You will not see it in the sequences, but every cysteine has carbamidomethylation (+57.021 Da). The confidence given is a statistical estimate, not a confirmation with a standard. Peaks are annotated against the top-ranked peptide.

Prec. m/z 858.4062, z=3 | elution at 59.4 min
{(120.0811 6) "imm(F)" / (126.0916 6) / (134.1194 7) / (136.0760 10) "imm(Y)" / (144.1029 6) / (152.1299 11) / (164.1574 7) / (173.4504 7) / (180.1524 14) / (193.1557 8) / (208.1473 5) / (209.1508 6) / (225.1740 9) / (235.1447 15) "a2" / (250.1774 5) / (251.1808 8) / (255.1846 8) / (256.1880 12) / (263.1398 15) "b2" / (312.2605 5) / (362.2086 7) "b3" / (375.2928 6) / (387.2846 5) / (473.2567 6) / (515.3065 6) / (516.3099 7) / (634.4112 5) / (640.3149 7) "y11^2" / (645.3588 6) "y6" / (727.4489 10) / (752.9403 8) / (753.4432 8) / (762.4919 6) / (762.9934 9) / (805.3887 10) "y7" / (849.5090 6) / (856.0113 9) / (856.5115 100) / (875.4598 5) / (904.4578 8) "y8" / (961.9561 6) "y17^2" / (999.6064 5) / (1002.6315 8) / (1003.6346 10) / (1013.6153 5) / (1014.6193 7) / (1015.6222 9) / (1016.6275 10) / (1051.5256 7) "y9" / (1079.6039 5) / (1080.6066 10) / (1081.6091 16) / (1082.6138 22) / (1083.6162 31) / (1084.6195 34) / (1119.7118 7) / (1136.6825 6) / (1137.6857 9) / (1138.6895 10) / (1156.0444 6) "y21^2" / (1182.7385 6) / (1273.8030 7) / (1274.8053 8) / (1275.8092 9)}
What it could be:
  YVVMSAPSKDDTPMFVCGVNLDK 90%
PTMs: only the fixed ones | Chemical formula: C112H177N27O36S3 | Mass error: -1.7 ppm | Share of listed intensity explained: 16% | Bond coverage: 8 of 22 | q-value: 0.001 | Residues whose order the peaks leave open: Y1-V2, M4-A6, P7-T12, P13-M14, G18-K23

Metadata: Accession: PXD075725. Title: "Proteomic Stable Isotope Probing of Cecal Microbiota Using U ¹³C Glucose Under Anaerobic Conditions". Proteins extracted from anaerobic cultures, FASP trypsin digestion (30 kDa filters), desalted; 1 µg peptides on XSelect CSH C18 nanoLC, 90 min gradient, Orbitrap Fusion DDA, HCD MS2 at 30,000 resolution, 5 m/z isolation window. Sample conditions: organism: mouse cecal microbiota; treatment: 100% U-13C glucose labelling; medium: deoxygenated M9 medium with 0.3 g/L sodium thioglycolate; setting: anaerobic incubation. Proteins were proteolysed with trypsin. Peptides were fragmented with HCD and the spectra were recorded on Orbitrap Fusion Lumos.